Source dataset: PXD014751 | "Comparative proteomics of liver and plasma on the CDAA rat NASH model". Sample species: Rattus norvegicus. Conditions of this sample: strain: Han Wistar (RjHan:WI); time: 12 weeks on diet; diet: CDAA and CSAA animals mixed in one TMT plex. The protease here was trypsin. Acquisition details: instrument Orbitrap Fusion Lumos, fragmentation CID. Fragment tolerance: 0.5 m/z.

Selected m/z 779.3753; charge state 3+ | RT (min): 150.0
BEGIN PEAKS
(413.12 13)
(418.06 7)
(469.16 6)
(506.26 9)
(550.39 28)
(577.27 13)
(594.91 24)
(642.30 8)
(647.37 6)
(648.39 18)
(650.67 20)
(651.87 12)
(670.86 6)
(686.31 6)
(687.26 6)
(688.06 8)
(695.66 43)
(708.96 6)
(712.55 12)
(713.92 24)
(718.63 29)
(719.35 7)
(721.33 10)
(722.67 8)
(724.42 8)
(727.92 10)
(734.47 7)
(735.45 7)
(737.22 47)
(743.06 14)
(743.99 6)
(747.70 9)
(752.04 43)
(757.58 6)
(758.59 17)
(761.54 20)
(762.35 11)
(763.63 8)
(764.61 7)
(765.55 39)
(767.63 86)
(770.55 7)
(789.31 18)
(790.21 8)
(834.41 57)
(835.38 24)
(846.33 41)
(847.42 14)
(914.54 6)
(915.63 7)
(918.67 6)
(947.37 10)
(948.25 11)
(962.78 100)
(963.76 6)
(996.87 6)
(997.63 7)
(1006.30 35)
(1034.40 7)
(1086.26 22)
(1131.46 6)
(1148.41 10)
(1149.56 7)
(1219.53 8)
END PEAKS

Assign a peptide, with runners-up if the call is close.
(+229.16)-YQEALPSVANSTGPHAASC(+57.02)F
Match confidence: very high
Other possibilities: -

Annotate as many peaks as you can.
y3 (413.12), b11-H2O^2 (686.31), b11^2 (695.66), b4 (721.33), y15^2 (752.04), b13-H2O^2 (765.55), y7 (789.31), y7 M+1 (790.21), b5 (834.41), b5 M+1 (835.38), y8 (846.33), y8 M+1 (847.42), b6-NH3 (914.54), y9 (947.37), b17^2 (962.78), b18^2 (1006.30), y10 (1034.40), b19^2 (1086.26), y11-NH3 (1131.46), y11 (1148.41), y11 M+1 (1149.56), y12 (1219.53)

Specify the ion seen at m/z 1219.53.
The ion y12 accounts for m/z 1219.53: the last 12 residues (ANSTGPHAASCF), charge 1+.

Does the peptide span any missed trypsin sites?
Zero.

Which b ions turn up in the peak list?
b4, b5, b11, b17, b18 and b19.

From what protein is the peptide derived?
Catenin delta 1 (Ctnnd1, A0ABK0LIE1), residues 600 to 619.